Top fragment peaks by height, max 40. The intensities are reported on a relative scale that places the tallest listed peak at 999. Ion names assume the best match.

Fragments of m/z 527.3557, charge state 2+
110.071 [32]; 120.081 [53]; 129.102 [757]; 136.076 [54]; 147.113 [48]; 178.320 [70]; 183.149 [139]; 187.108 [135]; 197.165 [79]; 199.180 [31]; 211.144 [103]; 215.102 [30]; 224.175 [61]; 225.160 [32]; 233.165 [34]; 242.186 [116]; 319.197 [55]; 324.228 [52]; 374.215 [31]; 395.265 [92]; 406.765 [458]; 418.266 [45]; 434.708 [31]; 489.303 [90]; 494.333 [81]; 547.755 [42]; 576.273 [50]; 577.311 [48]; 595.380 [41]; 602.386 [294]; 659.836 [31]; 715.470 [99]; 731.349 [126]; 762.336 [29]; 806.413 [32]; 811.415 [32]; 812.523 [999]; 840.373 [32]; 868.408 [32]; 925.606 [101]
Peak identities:
129.102	y1-H2O
147.113	y1
183.149	int. LP-CO
211.144	int. LP
224.175	b2-H2O
225.160	b2-NH3
242.186	b2
319.197	y3
324.228	int. LPI
395.265	int. PIIA
406.765	y8²⁺
418.266	y4
489.303	y5
494.333	int. PIIAV
595.380	int. PIIAVT
602.386	y6
715.470	y7
812.523	y8
925.606	y9
Candidates, best first:
  KLPIIAVTAK [99%]
Mods: none
Precursor error: +1.0 ppm
Bond coverage: 8 of 9
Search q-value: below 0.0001
Precursor neutral mass: 1052.697 Da
Order taken from the database: T8-A9

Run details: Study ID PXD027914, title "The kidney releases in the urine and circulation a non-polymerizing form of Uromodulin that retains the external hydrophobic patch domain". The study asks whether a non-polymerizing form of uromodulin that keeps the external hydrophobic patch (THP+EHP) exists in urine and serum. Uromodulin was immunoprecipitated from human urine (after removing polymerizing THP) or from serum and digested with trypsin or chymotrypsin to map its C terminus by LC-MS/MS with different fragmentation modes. Conditions of this sample: organism: Homo sapiens; method: Orbitrap Fusion Lumos, trypsin digest, EThcD. The digesting enzyme was trypsin. Fragmentation type: HCD.